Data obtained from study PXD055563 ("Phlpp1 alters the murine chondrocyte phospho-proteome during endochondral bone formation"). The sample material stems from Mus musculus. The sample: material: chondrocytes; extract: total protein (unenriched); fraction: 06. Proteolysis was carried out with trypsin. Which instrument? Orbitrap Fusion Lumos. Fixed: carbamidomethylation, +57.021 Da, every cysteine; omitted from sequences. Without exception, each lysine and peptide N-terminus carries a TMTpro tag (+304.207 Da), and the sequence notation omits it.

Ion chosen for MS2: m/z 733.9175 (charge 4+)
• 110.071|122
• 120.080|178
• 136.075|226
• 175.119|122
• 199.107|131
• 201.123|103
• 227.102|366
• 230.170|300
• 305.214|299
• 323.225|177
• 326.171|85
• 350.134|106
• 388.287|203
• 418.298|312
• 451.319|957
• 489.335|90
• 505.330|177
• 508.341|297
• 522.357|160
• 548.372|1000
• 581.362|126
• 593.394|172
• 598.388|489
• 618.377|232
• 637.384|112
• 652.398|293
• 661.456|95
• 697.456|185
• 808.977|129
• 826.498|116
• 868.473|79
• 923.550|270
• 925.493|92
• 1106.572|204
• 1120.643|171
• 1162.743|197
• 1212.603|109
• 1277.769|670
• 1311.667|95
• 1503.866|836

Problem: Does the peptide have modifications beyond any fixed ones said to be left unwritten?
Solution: No modifications to list.

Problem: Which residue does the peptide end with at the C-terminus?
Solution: Lysine [K].

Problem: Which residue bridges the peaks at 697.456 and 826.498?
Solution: The gap amounts to 129.042; the matching residue is glutamate (E) at residue mass 129.043.

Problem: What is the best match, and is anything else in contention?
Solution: LSPQKDPEIYTEPEVFK (prob. 99%)

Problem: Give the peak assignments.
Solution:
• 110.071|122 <?>
• 120.080|178 <imm(F)>
• 136.075|226 <imm(Y)>
• 175.119|122 <?>
• 199.107|131 <internal PE-28>
• 201.123|103 <?>
• 227.102|366 <internal PE>
• 230.170|300 <?>
• 305.214|299 <tag ion>
• 323.225|177 <?>
• 326.171|85 <internal PEV>
• 350.134|106 <?>
• 388.287|203 <?>
• 418.298|312 <b1>
• 451.319|957 <y1>
• 489.335|90 <?>
• 505.330|177 <b2>
• 508.341|297 <?>
• 522.357|160 <?>
• 548.372|1000 <?>
• 581.362|126 <y2-17>
• 593.394|172 <?>
• 598.388|489 <y2>
• 618.377|232 <?>
• 637.384|112 <?>
• 652.398|293 <?>
• 661.456|95 <?>
• 697.456|185 <y3>
• 808.977|129 <b9^2>
• 826.498|116 <y4>
• 868.473|79 <?>
• 923.550|270 <y5>
• 925.493|92 <?>
• 1106.572|204 <?>
• 1120.643|171 <?>
• 1162.743|197 <b5>
• 1212.603|109 <?>
• 1277.769|670 <b6>
• 1311.667|95 <?>
• 1503.866|836 <b8>